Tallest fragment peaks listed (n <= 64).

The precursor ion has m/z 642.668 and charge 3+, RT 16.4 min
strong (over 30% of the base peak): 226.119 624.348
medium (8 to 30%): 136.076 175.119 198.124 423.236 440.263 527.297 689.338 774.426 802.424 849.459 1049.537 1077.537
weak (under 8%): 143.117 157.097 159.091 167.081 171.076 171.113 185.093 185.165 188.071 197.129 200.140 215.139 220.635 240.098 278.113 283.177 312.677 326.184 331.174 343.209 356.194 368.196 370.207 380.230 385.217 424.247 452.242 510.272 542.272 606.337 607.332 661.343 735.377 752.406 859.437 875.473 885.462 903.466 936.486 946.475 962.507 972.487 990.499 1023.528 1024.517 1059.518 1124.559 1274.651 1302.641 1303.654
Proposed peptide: AREQGFITSSPQPSPPAR [99%]
Modified residues: none
Calculated monoisotopic mass: 1924.9755 Da
Share of listed intensity explained: 86%
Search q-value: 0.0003
From protein: Urease subunit beta (ureB, A0A0K2G9Q4)
Labelled peaks: y6 = 624.348; int PQ = 226.119; y8 = 849.459; b6 = 689.338; y4 = 440.263; a10 = 1049.537; y1 = 175.119; b10 = 1077.537; b7 = 802.424; int PQ-CO = 198.124; y5 = 527.297; y4-NH3 = 423.236; a7 = 774.426; int SP = 185.093; y4²⁺ = 220.635; int SP-CO = 157.097; y7 = 752.406; b10-H2O = 1059.518; b8 = 903.466; y7-NH3 = 735.377; y3 = 343.209; b9-H2O = 972.487; a6 = 661.343; y6²⁺ = 312.677; y6-H2O = 606.337; b8²⁺ = 452.242; b9 = 990.499; y10 = 1023.528; b8-H2O = 885.462; int SP-H2O = 167.081; a8 = 875.473; y6-NH3 = 607.332; y11 = 1124.559; int IT = 215.139; b12 iso1 = 1303.654; a12 = 1274.651; b5 = 542.272; y9 = 936.486; y7-NH3²⁺ = 368.196; a9 = 962.507; b12 = 1302.641; int IT-H2O = 197.129; y3-NH3 = 326.184; y5-NH3 = 510.272

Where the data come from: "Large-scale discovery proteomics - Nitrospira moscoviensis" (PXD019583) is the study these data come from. The biological source of the sample is Nitrospira moscoviensis. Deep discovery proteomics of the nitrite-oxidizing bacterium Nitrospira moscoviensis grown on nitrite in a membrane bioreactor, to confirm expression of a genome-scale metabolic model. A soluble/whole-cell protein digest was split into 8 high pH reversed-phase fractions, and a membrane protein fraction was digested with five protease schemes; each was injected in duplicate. Experimental condition: strain: M-1; genome: NZ_CP011801.1; material: cells; medium: NOB mineral salts medium with nitrite; setting: membrane bioreactor, steady state; extract: membrane protein fraction (DDM solubilised). The peptides result from digestion with trypsin. Measurements were performed with Q Exactive as the instrument.